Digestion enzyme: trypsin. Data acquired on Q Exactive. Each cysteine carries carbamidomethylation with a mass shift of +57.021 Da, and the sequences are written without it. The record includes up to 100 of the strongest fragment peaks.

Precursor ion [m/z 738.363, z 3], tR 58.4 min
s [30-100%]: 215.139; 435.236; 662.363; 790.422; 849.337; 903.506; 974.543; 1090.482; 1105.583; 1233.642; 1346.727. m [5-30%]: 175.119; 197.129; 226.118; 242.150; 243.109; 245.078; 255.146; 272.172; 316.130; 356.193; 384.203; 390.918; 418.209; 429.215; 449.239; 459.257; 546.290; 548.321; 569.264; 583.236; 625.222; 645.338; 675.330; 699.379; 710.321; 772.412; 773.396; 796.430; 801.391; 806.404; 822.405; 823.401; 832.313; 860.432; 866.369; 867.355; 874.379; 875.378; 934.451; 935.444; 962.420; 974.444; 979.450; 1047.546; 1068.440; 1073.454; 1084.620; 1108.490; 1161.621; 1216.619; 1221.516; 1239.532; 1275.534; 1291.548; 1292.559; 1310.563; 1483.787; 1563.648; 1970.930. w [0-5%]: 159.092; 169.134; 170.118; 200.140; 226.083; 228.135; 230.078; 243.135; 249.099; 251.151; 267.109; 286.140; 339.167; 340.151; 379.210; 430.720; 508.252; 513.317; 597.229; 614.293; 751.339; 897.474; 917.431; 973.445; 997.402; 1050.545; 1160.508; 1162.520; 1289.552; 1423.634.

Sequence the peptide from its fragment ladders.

The 3+ precursor at m/z 738.363 corresponds to a neutral mass of 2212.067 Da.

y ladder, starting at 19.018 for water plus a proton, read from the C-terminus:
y1 175.119: +156.101 = R
y2 272.172: +97.053 = P
y3 435.236: +163.064 = Y
y4 548.321: +113.085 = L/I
y5 662.363: +114.042 = N
y6 790.422: +128.059 = Q
y7 903.506: +113.084 = L/I
y8 974.543: +71.037 = A
y9 1105.583: +131.040 = M
y10 1233.642: +128.059 = Q
y11 1346.727: +113.085 = L/I
y12 1483.787: +137.060 = H
y? 1970.930: +487.143 = a gap that this step does not resolve
Gap from the last y ion to MH+: 242.14 = a gap that could be E + L/I, or K + N

Stepping through the b ions from the N-terminus, beginning from a proton (1.007):
b2 243.135: +242.128 = a gap that could be E + L/I, or K + N
b? 867.355: +624.220 = a gap that this step does not resolve
b? 1108.490: +241.135 = a gap that could be L/I + Q
b? 1239.532: +131.042 = M
b? 1310.563: +71.031 = A

Putting the steps together: <gap 242.128><gap 487.143>HLQMALQNLYPR. This is not a full sequence. Mass does not tell L from I, so L stands for either.

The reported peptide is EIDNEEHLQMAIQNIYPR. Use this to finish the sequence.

EI weighs 242.127, for the gap of 242.128.
DNEE weighs 487.155, for the gap of 487.143.
Peptide mass: 2212.058 Da (calculated).

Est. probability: 0.99
Fragment matches:
y1: 175.119
NI-CO internal: 200.140
a2: 215.139
NI internal: 228.135
DN internal: 230.078
LQ internal: 242.150
QN internal: 243.109
b2: 243.135
EH-H2O internal: 249.099
HL internal: 251.151
y2-NH3: 255.146
EH internal: 267.109
y2: 272.172
b3-H2O: 340.151
IQN internal: 356.193
HLQ internal: 379.210
y3-NH3: 418.209
y3: 435.236
EHLQ internal: 508.252
y4: 548.321
b5-H2O: 583.236
y5-NH3: 645.338
y5: 662.363
y6-NH3: 773.396
y6: 790.422
b7-H2O: 849.337
b7: 867.355
y7: 903.506
b8-H2O: 962.420
y8: 974.543
b9-H2O: 1090.482
y9: 1105.583
b9: 1108.490
y10-NH3: 1216.619
b10-H2O: 1221.516
y10: 1233.642
b10: 1239.532
b11-H2O: 1292.559
b11: 1310.563
y11: 1346.727
y12: 1483.787
y16: 1970.930